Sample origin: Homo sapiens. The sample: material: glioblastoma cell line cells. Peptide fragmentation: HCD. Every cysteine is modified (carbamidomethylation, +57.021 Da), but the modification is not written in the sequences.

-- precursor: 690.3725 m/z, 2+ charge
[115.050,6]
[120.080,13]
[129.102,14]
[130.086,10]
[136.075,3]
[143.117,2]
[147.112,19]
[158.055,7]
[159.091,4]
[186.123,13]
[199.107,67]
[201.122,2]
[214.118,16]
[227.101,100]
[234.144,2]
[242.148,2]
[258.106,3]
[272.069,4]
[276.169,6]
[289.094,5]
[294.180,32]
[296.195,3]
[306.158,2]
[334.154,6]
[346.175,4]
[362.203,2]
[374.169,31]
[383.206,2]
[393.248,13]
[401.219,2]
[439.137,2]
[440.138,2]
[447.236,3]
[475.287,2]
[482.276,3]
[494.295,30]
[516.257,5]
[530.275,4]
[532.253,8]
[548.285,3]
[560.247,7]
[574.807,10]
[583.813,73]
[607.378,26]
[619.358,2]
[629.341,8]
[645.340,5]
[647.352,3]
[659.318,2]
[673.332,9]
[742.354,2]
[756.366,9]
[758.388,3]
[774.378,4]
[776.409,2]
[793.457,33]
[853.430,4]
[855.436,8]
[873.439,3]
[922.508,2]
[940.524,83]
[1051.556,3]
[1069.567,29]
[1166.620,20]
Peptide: (+43.01)-GIPEFWLTVFK [confident]
Modified residues: carbamylation on the N-terminus | Molecular formula: C69H98N14O16 | Error: +1.4 ppm | Share of listed intensity explained: 85% | Cleavages seen: 9 of 10 | Protein: Nucleosome assembly protein 1-like 1 (NAP1L1, P55209) | Organism: Homo sapiens | Precursor neutral mass: 1378.730 Da
Assigned peaks:
[115.050,6] [?]
[120.080,13] [imm F]
[129.102,14] [y1-H2O]
[130.086,10] [y1-NH3]
[136.075,3] [?]
[143.117,2] [?]
[147.112,19] [y1]
[158.055,7] [?]
[159.091,4] [imm W]
[186.123,13] [a2]
[199.107,67] [int(PE-CO)]
[201.122,2] [int(TV)]
[214.118,16] [b2]
[227.101,100] [int(PE)]
[234.144,2] [?]
[242.148,2] [?]
[258.106,3] [?]
[272.069,4] [?]
[276.169,6] [y2-H2O]
[289.094,5] [?]
[294.180,32] [y2]
[296.195,3] [?]
[306.158,2] [int(FW-CO)]
[334.154,6] [int(FW)]
[346.175,4] [?]
[362.203,2] [?]
[374.169,31] [int(PEF)]
[383.206,2] [int(WLT-H2O)]
[393.248,13] [y3]
[401.219,2] [int(WLT)]
[439.137,2] [?]
[440.138,2] [?]
[447.236,3] [int(FWL)]
[475.287,2] [?]
[482.276,3] [?]
[494.295,30] [y4]
[516.257,5] [?]
[530.275,4] [?]
[532.253,8] [?]
[548.285,3] [int(FWLT)]
[560.247,7] [int(PEFW)]
[574.807,10] [y9-H2O²⁺]
[583.813,73] [y9²⁺]
[607.378,26] [y5]
[619.358,2] [?]
[629.341,8] [?]
[645.340,5] [?]
[647.352,3] [?]
[659.318,2] [?]
[673.332,9] [int(PEFWL)]
[742.354,2] [?]
[756.366,9] [?]
[758.388,3] [?]
[774.378,4] [int(PEFWLT)]
[776.409,2] [?]
[793.457,33] [y6]
[853.430,4] [?]
[855.436,8] [?]
[873.439,3] [?]
[922.508,2] [y7-H2O]
[940.524,83] [y7]
[1051.556,3] [y8-H2O]
[1069.567,29] [y8]
[1166.620,20] [y9]